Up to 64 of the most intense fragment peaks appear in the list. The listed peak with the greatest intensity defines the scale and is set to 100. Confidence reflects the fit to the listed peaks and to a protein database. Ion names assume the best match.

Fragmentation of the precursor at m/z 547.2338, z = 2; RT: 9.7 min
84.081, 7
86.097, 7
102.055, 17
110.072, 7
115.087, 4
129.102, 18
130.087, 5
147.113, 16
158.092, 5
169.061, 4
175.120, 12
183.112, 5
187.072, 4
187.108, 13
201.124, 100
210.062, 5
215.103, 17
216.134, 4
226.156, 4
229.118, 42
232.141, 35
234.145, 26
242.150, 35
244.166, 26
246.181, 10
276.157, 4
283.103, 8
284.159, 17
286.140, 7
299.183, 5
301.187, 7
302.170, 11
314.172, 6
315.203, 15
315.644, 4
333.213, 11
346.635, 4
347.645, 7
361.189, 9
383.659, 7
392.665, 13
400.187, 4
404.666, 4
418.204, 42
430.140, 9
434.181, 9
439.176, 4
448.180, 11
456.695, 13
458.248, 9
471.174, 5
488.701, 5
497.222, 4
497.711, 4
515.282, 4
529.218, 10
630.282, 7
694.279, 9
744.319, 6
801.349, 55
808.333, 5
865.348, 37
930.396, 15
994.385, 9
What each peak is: [(175.12, "y1 +R"), (232.14, "y2 +G"), (418.20, "y4 +GE"), (694.28, "y6 +M[+15.9949]E"), (347.65, "y6²⁺"), (808.33, "y7 +N"), (404.67, "y7²⁺"), (865.35, "y8 +G"), (994.39, "y9 +E"), (229.12, "b2 +VE"), (286.14, "b3 +G"), (400.19, "b4 +N"), (158.09, "y1-NH3"), (630.28, "y6-CH4SO"), (315.64, "y6-CH4SO²⁺"), (801.35, "y8-CH4SO"), (930.40, "y9-CH4SO"), (201.12, "a2"), (169.06, "int. EG-H2O"), (187.07, "int. EG"), (102.06, "Imm-E")]
Sequences that fit:
1. VEGNM[+15.9949]EGEGR, probability 0.99
Elemental formula: C41H68N14O19S; Mass error: +2.2 ppm; Intensity explained: 50%; Bond coverage: 7 of 9; Protein's organism: Caenorhabditis elegans; Measured neutral mass: 1092.453 Da; Residues the ladder does not order: M5-E6, G7-E8

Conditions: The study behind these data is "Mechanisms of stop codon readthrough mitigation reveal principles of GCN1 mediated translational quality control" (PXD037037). Species listed for the study: Caenorhabditis elegans and Homo sapiens. Digestion enzyme: trypsin. Recorded with HCD fragmentation (instrument: Q Exactive HF).